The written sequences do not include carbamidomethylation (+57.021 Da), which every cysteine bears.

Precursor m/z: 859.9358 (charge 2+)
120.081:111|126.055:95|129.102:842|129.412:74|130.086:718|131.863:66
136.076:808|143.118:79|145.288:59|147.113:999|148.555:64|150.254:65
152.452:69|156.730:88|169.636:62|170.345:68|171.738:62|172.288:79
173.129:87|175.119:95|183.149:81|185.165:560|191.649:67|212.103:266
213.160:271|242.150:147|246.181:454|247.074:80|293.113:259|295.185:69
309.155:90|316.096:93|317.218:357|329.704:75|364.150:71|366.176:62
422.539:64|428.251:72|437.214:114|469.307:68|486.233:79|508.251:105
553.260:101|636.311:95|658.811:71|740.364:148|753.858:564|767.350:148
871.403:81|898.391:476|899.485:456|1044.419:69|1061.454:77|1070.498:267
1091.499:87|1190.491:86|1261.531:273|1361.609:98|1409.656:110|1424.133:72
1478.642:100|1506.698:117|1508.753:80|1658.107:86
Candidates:
1. IVPPNQAQMMYEAVK 0.99
PTMs: none
Precursor mass error: +2.3 ppm
Share of listed intensity explained: 63%
Backbone bonds with an ion: 8 of 14
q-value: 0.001
Matched peaks: 129.102 y1-18 | 130.086 y1-17 | 136.076 Y immonium | 147.113 y1 | 185.165 a2 | 212.103 internal PN | 213.160 b2 | 246.181 y2 | 293.113 internal YE | 309.155 internal PPN | 317.218 y3 | 364.150 internal YEA | 428.251 y4-18 | 437.214 internal PPNQ | 508.251 internal PPNQA | 636.311 internal PPNQAQ | 740.364 y6 | 753.858 y13(2+) | 871.403 y7 | 1070.498 y9 | 1409.656 y12 | 1506.698 y13

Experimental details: Digested with trypsin. Acquisition instrument: Q Exactive.